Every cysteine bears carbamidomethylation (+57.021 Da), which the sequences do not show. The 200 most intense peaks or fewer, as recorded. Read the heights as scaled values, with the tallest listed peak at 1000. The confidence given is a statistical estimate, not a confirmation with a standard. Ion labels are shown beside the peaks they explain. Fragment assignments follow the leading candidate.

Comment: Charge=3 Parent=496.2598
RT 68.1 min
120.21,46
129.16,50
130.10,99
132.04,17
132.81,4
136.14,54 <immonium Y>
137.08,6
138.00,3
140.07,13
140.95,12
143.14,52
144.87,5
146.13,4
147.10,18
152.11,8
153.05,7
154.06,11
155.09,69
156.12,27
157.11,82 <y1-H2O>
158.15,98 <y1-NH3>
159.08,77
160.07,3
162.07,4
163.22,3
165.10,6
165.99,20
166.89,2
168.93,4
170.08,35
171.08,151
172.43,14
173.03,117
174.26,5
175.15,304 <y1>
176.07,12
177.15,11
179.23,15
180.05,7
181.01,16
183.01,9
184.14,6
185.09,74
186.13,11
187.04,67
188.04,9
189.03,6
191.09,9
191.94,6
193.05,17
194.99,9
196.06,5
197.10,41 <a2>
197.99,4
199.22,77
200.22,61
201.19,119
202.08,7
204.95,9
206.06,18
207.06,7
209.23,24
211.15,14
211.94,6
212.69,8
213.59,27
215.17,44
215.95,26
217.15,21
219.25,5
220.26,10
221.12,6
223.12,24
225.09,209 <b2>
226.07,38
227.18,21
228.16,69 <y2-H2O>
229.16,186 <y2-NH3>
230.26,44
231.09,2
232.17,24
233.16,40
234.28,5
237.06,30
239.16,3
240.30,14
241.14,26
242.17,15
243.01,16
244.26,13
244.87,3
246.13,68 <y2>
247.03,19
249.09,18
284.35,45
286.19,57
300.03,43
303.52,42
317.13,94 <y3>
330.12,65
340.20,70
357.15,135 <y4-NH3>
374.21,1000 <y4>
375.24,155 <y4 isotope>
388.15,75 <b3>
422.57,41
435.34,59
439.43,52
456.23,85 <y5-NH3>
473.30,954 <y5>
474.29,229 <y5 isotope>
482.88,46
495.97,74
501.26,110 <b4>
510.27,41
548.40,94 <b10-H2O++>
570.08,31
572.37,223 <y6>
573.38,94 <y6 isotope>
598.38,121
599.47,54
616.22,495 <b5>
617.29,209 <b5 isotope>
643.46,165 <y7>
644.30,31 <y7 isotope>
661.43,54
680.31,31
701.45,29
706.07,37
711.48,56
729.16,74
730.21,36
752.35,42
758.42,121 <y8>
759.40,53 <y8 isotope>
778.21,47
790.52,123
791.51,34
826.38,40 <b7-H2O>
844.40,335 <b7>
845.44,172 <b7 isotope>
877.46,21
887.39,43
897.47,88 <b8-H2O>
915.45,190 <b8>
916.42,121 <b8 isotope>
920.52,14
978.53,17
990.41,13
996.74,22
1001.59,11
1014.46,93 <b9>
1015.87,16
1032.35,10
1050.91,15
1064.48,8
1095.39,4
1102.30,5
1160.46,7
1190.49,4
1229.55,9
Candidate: HSYLDIDAVVGAAR - 99%
Elemental formula: C65H103N19O21; Error: -0.0 ppm; Cleavages seen: 12 of 13; Precursor neutral mass: 1485.758 Da; Residues the ladder does not order: H1-S2

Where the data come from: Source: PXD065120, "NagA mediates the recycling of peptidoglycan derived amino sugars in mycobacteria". The biological source of the sample is Mycolicibacterium smegmatis. Sample details: material: whole cells; medium: Middlebrook 7H9; time: mid-exponential phase (OD600 0.8); genotype: nagA deletion mutant. Cleaved with trypsin. The peptides were measured on Orbitrap Fusion. Low-resolution MS/MS; allow 0.5 m/z on fragment masses.